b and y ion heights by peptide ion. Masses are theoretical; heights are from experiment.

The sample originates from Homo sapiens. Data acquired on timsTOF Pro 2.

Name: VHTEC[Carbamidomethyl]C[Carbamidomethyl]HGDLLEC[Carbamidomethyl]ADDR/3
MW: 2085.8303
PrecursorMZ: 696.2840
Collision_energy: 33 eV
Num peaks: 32
237.135 31 b2
290.146 29 y2
462.676 29 b7 2+
467.225 3 b4
476.210 13 y4
491.187 33 b8 2+
548.700 17 b9 2+
605.242 27 b10 2+
636.241 27 y5
661.784 23 b11 2+
726.306 11 b12 2+
730.798 20 y12 2+
765.283 31 y6
787.286 12 b6
806.321 28 b13 2+
810.814 26 y13 2+
875.335 21 y14 2+
878.367 42 y7
899.353 53 b15 2+
924.345 15 b7
925.859 100 y15 2+
956.867 22 b16 2+
981.367 17 b8
991.451 15 y8
994.388 14 y16 2+
1096.393 15 b9
1106.478 16 y9
1163.500 14 y10
1209.478 8 b10
1300.559 17 y11
1322.562 13 b11
1460.589 11 y12

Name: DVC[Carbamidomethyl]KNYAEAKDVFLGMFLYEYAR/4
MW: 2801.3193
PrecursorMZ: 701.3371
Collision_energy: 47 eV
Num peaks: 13
538.262 18 y4
647.790 67 b11 2+
701.325 100 y5
814.409 53 y6
851.372 72 b7
961.478 48 y7
1051.451 49 b9
1093.535 30 y18 2+
1150.556 52 y19 2+
1179.546 64 b10
1393.642 75 b12
1409.692 42 y11
1751.883 8 y14

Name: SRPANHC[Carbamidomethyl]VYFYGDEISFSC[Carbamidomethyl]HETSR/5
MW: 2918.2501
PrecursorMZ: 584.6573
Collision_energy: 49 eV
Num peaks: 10
492.241 51 y4
526.273 100 b5
612.277 43 y10 2+
629.300 59 y5
663.332 59 b6
698.317 36 b11 2+
789.331 34 y6
823.363 53 b7
876.363 56 y7
1085.495 40 b9